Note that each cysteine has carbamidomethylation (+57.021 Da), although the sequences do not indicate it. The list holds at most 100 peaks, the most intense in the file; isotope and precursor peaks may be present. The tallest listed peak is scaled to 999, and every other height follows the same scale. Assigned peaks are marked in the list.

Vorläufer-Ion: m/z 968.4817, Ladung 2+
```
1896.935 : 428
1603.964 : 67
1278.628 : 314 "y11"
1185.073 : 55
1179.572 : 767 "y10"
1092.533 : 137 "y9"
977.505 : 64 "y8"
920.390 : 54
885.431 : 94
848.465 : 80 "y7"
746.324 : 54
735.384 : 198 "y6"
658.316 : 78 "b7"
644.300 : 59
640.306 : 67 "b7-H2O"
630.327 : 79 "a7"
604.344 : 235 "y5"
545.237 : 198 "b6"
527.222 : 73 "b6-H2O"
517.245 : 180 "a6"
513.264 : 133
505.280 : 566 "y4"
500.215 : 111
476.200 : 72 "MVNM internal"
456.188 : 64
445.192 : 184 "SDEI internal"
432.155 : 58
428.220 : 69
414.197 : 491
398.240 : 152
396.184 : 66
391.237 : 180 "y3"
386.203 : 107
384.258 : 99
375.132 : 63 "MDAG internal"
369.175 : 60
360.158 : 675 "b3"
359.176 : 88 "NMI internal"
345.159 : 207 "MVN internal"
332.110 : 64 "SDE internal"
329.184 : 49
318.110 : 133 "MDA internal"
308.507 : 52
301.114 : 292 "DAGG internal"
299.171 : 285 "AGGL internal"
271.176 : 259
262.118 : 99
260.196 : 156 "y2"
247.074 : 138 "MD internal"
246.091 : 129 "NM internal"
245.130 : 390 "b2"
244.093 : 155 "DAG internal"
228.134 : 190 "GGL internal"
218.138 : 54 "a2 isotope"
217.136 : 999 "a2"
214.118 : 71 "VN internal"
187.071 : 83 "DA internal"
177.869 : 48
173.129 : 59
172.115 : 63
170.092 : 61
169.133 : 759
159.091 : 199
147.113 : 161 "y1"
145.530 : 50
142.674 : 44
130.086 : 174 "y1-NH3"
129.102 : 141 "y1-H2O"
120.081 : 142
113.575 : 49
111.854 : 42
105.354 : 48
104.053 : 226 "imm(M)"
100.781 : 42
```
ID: IMDAGGLVSDEIMVNMIK (0.99)
Mods: none; Theoretical neutral mass: 1934.9515 Da; Precursor mass error: -1.4 ppm; Intensity explained: 66%; Bond coverage: 14 of 17; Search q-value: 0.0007; Protein match: Adenylate kinase (ADK1, A0AAV5QXF8); Observed mass: 1934.949 Da

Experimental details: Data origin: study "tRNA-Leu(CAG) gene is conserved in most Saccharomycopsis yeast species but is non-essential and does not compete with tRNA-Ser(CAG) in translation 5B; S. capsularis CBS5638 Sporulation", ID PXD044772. Taxonomy: Saccharomycopsis capsularis. Conditions of this sample: strain: CBS5638; material: cells; treatment: sporulation; time: 24 days; medium: YM agar. The protein sample was treated with trypsin for digestion. Measured on Q Exactive. The peak lists were processed by MaxQuant, which moves fragments of known charge to their 1+ m/z.